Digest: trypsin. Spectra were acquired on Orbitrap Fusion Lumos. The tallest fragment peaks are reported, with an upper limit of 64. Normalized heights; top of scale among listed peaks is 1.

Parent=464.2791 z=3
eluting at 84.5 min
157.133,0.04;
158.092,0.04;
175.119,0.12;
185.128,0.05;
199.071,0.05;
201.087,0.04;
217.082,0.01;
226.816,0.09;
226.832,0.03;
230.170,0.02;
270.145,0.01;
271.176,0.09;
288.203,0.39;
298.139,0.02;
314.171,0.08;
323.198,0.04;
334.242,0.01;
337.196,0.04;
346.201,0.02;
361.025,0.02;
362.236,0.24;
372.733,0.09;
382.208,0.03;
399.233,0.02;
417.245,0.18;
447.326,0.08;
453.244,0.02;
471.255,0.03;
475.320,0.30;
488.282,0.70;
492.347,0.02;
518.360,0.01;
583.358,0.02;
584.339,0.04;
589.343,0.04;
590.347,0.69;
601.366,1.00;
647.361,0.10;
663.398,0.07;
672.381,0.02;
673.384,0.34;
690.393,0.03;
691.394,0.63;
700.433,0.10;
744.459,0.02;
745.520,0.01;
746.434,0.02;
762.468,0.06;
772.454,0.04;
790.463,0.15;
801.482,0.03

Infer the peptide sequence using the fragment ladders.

The precursor is at m/z 464.2791, its charge is 3+, and its neutral mass is 1389.815 Da.

y series, C-terminal end first, starting from the mass of water plus a proton (19.018):
y1 175.119: +156.101 = R
y2 288.203: +113.084 = L/I
y3 417.245: +129.042 = E
y4 488.282: +71.037 = A
y5 601.366: +113.084 = L/I
y6 700.433: +99.067 = V
y7 801.482: +101.049 = T
The gap from the last y ion to the whole peptide (MH+) is 589.34, which corresponds to maybe E + R, or V + W, after taking off the terminal +304.21; order not shown

b fragments, read from the N-terminus, starting with one proton (1.007):
b1 362.236: +361.229 = G with the terminal +304.21
b2 475.320: +113.084 = L/I
b3 590.347: +115.027 = D
b4 691.394: +101.047 = T
b5 790.463: +99.069 = V

Peptide: [+304.2071]-GIDTVLAELR | calculated mass: 1389.815 Da. Note that the steps do not separate L from I.

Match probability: 0.99
Fragment ions:
- internal-LA-CO, 157.133
- y1-NH3+, 158.092
- y1+, 175.119
- internal-LA, 185.128
- internal-DT-H2O, 199.071
- internal-AE, 201.087
- internal-DT, 217.082
- y2-NH3+, 271.176
- y2+, 288.203
- internal-LAE, 314.171
- a1+, 334.242
- b1+, 362.236
- y3-H2O+, 399.233
- y3+, 417.245
- a2+, 447.326
- y4-NH3+, 471.255
- b2+, 475.320
- y4+, 488.282
- y5-H2O+, 583.358
- y5-NH3+, 584.339
- b3+, 590.347
- y5+, 601.366
- a4+, 663.398
- b4-H2O+, 673.384
- b4+, 691.394
- y6+, 700.433
- a5+, 762.468
- b5-H2O+, 772.454
- b5+, 790.463
- y7+, 801.482